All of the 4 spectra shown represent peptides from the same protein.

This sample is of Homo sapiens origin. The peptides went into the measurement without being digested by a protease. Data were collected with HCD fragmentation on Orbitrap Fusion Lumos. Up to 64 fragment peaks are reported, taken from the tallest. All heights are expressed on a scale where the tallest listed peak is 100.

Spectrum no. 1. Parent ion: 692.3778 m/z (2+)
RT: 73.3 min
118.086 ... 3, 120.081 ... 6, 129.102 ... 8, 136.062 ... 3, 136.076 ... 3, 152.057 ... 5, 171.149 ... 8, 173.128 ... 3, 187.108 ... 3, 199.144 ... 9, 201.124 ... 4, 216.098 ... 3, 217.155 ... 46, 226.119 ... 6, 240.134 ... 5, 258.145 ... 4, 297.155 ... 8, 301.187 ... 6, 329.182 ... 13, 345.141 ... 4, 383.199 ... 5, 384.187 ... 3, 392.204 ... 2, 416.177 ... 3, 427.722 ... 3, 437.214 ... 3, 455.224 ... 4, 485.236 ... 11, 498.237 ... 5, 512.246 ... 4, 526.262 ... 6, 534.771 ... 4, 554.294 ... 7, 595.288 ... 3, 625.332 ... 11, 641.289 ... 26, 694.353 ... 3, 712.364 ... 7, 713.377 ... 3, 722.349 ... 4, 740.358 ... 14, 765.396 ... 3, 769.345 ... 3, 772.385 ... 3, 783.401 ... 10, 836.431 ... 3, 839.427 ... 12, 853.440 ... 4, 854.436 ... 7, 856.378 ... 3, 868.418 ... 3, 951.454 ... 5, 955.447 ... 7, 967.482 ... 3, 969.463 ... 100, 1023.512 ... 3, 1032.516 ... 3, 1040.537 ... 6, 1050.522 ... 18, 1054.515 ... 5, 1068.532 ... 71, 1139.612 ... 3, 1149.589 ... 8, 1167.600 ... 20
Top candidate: LSGAPQASAADVVVV
Estimated confidence: 0.99
Marked peaks:
y1	118.086
a2	173.128
y2-H2O	199.144
b2	201.124
int(SGA)	216.098
y2	217.155
int(PQ)	226.119
b3-H2O	240.134
b3	258.145
int(APQ)	297.155
a4	301.187
b4	329.182
int(SAAD)	345.141
int(PQAS)	384.187
int(PQASA)	455.224
int(PQASAA)	526.262
b6	554.294
b7	625.332
b8-H2O	694.353
b8	712.364
b9-H2O	765.396
b9	783.401
b10-H2O	836.431
b10	854.436
b11-H2O	951.454
b11	969.463
a12	1040.537
b12-H2O	1050.522
b12	1068.532
a13	1139.612
b13-H2O	1149.589
b13	1167.600

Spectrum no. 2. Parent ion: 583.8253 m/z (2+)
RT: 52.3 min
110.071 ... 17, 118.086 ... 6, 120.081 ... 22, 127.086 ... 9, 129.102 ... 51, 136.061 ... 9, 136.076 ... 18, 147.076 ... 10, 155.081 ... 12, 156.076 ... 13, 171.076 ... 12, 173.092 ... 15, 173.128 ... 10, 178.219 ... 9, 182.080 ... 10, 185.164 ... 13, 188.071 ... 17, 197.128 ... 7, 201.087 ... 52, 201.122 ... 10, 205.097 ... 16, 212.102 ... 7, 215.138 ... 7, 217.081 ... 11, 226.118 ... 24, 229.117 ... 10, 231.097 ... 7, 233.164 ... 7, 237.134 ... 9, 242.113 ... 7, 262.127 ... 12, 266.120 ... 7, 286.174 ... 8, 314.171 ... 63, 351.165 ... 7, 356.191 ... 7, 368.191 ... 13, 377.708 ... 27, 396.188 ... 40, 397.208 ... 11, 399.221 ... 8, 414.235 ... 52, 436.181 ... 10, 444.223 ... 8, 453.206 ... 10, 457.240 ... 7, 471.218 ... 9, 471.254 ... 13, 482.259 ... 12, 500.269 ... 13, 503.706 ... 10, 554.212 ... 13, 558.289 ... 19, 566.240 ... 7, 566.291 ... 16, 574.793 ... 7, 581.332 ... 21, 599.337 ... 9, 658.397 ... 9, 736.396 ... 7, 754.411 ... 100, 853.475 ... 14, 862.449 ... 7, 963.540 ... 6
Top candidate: AEIVPVTTTVH
Estimated confidence: 0.99
Marked peaks:
Imm-H	110.071
y1	156.076
a2	173.092
b2	201.087
y2-H2O	237.134
a3	286.174
b3	314.171
y3	356.191
y7^2+	377.708
int(PVTT)	399.221
y4	457.240
int(PVTTT)	500.269
y5	558.289
int(PVTTTV)	599.337
y7-H2O	736.396
y7	754.411
y8	853.475

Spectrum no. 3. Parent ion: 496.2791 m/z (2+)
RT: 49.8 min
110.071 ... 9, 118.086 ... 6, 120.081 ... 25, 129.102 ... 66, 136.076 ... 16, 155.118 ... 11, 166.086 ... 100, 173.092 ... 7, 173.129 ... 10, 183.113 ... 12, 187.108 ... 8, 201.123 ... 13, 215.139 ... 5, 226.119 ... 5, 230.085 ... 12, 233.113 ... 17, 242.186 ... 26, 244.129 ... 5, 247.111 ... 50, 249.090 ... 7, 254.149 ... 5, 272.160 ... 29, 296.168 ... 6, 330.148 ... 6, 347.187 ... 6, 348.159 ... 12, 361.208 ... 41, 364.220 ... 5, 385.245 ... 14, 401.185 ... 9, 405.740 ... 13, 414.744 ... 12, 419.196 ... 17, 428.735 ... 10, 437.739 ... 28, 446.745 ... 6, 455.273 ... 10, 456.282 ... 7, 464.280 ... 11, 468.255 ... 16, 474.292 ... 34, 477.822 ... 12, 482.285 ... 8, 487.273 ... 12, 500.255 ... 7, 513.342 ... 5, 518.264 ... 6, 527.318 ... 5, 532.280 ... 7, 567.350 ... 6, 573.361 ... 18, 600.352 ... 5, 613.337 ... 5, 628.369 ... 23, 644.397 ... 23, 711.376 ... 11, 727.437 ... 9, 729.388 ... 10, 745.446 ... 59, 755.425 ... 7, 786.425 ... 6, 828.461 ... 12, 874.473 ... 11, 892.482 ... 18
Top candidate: VM[Oxidation]TAVLKDV
Estimated confidence: 0.99
Marked peaks:
y1	118.086
int(TA)	173.092
b2-CH4SO	183.113
y2	233.113
int(LK)	242.186
int(KD)	244.129
b2	247.111
int(M[Oxidation]T)	249.090
int(TAV-H2O)	254.149
int(TAV)	272.160
b3-H2O	330.148
b3	348.159
y3	361.208
y7-H2O^2+	364.220
int(TAVL)	385.245
b4-H2O	401.185
y8-CH4SO^2+	414.744
b4	419.196
b8-H2O^2+	428.735
b8^2+	437.739
y8^2+	446.745
y4-H2O	456.282
parent-CH4SO^2+	464.280
y4	474.292
parent-H2O^2+	487.273
b5-H2O	500.255
b5	518.264
b6-CH4SO	567.350
y5	573.361
b6-H2O	613.337
y6	644.397
y7-H2O	727.437
y7	745.446
b8	874.473
y8	892.482

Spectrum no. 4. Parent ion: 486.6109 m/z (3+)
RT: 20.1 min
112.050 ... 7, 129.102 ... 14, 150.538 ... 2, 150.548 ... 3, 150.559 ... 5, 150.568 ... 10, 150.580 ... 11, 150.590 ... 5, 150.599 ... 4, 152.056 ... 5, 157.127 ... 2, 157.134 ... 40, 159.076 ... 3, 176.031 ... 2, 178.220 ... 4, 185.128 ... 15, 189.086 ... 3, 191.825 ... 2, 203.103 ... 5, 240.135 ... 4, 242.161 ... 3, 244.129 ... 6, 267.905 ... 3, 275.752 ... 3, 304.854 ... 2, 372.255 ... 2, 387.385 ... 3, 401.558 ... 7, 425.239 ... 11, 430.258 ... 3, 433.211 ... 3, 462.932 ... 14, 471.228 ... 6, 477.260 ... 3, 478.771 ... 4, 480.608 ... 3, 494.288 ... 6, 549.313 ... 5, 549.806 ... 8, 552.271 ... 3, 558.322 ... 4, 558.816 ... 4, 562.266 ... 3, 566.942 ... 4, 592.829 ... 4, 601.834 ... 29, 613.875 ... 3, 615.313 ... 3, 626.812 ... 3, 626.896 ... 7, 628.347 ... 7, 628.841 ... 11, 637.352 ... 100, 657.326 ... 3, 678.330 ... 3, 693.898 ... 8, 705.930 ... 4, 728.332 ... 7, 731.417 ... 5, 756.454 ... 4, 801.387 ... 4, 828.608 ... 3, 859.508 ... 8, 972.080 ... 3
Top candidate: ALASQQKAARAQSK
Estimated confidence: 0.99
Marked peaks:
y1-H2O	129.102
a2	157.134
int(AS)	159.076
b2	185.128
y11^3+	401.558
y12^3+	425.239
y8^2+	430.258
y13^3+	462.932
parent-H2O^3+	480.608
y9^2+	494.288
y10-H2O^2+	549.313
y10-NH3^2+	549.806
y10^2+	558.322
y11-H2O^2+	592.829
y11^2+	601.834
y12-H2O^2+	628.347
y12-NH3^2+	628.841
y12^2+	637.352
y13^2+	693.898
y7	731.417
y8	859.508

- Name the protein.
  3-ketoacyl-CoA thiolase, peroxisomal (ACAA1, P09110).

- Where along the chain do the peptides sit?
  LSGAPQASAADVVVV (27-41), VMTAVLKDV (68-76), ALASQQKAARAQSK (203-216), AEIVPVTTTVH (221-231).

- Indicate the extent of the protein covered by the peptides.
  12% of the protein: 49 of 424 residues.